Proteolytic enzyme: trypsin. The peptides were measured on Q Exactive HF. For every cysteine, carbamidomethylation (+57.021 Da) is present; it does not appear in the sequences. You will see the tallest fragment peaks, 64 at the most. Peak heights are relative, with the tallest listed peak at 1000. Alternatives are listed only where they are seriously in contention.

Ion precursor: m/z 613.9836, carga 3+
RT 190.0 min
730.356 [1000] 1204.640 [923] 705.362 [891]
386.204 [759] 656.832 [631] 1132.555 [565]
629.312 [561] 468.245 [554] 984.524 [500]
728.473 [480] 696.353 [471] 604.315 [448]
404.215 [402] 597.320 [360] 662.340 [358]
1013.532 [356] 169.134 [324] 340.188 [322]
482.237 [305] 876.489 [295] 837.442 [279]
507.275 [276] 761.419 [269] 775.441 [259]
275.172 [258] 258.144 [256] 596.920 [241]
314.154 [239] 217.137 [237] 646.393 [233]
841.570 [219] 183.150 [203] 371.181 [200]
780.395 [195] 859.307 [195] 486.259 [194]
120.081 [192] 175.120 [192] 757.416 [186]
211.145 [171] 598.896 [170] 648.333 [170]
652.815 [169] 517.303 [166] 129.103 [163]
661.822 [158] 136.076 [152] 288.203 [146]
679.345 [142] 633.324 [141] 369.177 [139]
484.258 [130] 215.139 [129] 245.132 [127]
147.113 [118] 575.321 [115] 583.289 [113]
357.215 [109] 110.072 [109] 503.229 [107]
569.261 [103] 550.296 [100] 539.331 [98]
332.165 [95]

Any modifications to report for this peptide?
No modification to report.

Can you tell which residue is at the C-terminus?
K = lysine.

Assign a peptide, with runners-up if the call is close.
LMSVPSPDHTLSWLEK [99%]

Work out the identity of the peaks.
Imm-H = 110.072 | y(1)-H2O = 129.103 | y(1) = 147.113 | a(2) = 217.137 | b(2) = 245.132 | y(2)-H2O = 258.144 | b(3)-H2O = 314.154 | b(3) = 332.165 | y(8)++ = 507.275 | y(4) = 575.321 | y(10)-H2O++ = 604.315 | b(12)++ = 633.324 | y(11)++ = 656.832 | y(12)-H2O++ = 696.353 | y(12)++ = 705.362 | y(6)-H2O = 757.416 | y(6) = 775.441 | y(7) = 876.489 | y(8) = 1013.532

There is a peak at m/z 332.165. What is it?
The ion b(3) accounts for m/z 332.165: the first 3 residues (LMS), charge 1+.

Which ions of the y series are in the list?
y1, y4, y6, y7, y8, y11 and y12.

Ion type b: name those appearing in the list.
b2, b3 and b12.

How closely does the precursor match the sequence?
Expected m/z 613.9818; deviation +2.9 ppm.